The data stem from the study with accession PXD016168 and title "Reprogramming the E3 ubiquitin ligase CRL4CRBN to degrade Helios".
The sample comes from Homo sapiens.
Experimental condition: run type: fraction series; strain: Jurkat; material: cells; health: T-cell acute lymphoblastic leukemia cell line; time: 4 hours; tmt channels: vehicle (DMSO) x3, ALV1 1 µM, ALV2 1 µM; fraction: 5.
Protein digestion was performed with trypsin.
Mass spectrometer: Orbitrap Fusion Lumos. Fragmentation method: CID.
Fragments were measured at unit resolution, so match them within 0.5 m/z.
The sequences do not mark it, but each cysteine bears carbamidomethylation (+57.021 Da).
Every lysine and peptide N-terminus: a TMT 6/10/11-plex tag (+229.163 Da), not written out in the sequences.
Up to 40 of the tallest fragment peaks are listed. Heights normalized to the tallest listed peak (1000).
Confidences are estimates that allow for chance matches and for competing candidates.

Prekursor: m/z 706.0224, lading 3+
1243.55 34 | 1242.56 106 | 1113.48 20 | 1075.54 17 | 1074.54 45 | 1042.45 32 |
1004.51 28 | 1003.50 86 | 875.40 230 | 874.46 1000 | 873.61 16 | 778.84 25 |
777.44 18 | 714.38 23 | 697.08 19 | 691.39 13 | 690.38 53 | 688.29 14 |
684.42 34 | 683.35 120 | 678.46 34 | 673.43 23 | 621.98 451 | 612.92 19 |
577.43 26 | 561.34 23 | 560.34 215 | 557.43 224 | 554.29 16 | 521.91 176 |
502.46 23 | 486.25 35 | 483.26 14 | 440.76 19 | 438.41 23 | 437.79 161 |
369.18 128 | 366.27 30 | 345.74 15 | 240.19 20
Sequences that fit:
#1 ACVPGCPAAEPSPASFLR (99%)
Modifications: only the fixed ones
Formula: C89[13C]4H147N24[15N]O27S2
Precursor error: +0.4 ppm
Bond coverage: 8 of 17
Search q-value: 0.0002
From protein: Myotubularin-related protein 5 (SBF1, O95248)
Residues: 1370-1387
Taxon: Homo sapiens
Observed mass: 2115.045 Da
Annotated peaks:
437.79,y8²⁺ or b6²⁺
486.25,b7²⁺
502.46,y9²⁺
521.91,b8²⁺
557.43,b9²⁺
560.34,b3
561.34,b3 13C
621.98,y12²⁺ or b10²⁺
673.43,y6-NH3
690.38,y6
691.39,y6 13C
714.38,b5
777.44,y7
778.84,y15²⁺
874.46,y8
875.40,y8 13C
1003.50,y9
1004.51,y9 13C
1042.45,b8
1074.54,y10
1075.54,y10 13C
1113.48,b9
1242.56,b10 or y12